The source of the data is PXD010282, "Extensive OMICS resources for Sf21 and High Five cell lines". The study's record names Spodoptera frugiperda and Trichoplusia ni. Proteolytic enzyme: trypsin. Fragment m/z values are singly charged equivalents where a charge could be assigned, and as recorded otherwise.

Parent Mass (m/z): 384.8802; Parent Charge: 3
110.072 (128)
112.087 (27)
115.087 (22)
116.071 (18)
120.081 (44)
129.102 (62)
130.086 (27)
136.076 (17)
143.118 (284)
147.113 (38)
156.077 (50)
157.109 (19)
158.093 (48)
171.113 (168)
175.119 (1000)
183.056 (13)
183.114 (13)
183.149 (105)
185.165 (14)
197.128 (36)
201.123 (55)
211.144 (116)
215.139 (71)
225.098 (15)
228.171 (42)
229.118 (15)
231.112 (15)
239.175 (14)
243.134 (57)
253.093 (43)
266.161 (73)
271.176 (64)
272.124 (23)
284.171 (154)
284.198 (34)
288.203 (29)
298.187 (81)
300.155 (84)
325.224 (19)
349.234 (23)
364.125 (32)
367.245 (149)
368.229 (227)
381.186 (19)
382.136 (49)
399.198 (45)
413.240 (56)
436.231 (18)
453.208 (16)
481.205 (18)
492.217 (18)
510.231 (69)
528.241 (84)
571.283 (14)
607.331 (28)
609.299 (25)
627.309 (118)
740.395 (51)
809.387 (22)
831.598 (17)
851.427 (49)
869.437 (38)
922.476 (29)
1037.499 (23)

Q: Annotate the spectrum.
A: 147.113 [y1]; 284.171 [y2]; 399.198 [y3]; 528.241 [y4]; 627.309 [y5]; 740.395 [y6]; 869.437 [y7]; 171.113 [b2]; 284.198 [b3]; 413.240 [b4]; 129.102 [y1-H2O]; 130.086 [y1-NH3]; 266.161 [y2-H2O]; 381.186 [y3-H2O]; 510.231 [y4-H2O]; 609.299 [y5-H2O]; 851.427 [y7-H2O]; 143.118 [a2]; 300.155 [internal-GLE]; 364.125 [internal-EDH-H2O]; 382.136 [internal-EDH]; 481.205 [internal-VEDH]; 110.072 [H immonium]

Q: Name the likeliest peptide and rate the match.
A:
1) LGLEIVEDHK (99%)

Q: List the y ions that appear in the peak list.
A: y1, y2, y3, y4, y5, y6 and y7.

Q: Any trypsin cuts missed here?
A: No missed sites.

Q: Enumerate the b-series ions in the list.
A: b2, b3 and b4.

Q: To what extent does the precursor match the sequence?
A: Referenced to the computed m/z of 384.8802, the error is +0.1 ppm.